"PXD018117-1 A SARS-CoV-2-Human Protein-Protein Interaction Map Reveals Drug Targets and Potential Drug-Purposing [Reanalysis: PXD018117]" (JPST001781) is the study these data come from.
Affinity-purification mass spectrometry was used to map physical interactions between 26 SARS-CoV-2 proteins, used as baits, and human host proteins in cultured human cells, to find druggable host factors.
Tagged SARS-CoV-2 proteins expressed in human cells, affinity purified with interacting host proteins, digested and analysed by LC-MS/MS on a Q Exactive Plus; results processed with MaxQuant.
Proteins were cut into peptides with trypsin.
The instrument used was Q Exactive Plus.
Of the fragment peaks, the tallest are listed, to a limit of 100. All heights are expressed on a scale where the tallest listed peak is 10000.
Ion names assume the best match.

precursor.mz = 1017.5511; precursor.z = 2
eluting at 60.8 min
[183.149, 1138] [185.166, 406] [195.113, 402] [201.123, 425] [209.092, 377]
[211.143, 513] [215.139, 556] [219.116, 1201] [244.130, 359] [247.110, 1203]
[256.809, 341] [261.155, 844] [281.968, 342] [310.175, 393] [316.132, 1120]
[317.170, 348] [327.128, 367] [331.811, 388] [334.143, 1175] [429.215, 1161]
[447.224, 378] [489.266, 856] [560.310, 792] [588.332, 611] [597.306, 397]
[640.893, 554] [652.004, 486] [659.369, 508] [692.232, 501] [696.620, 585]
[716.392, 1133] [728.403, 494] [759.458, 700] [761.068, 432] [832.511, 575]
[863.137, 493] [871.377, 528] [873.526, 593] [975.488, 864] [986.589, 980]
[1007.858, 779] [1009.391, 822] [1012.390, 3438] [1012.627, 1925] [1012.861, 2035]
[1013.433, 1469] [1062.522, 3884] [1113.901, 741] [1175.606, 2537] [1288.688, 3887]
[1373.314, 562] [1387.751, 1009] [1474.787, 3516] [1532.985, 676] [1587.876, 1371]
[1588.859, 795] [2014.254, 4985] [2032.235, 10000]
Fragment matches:
261.155	y2 +NK
489.266	y4 +DI
588.332	y5 +V
659.369	y6 +A
716.392	y7 +G
975.488	y9 +MQ
1062.522	y10 +S
1175.606	y11 +L
1288.688	y12 +L
1387.751	y13 +V
1474.787	y14 +S
1587.876	y15 +L
247.110	b2 +M(ox)V
334.143	b3 +S
447.224	b4 +L
560.310	b5 +L
244.130	y2-NH3
316.132	b3-H2O
429.215	b4-H2O
728.403	b7-H2O
219.116	a2
201.123	int(SL)
Call: M(ox)VSLLSVLLSMQGAVDINK
Estimated confidence: secure
Modifications: oxidation on M1
Chemical formula: C88H156N22O28S2
Theoretical neutral mass: 2033.0901 Da
Matched intensity: 42%
Neutral mass: 2033.088 Da
Order not fixed by the main ion series: M1-V2, M11-Q12, D16-I17, N18-K19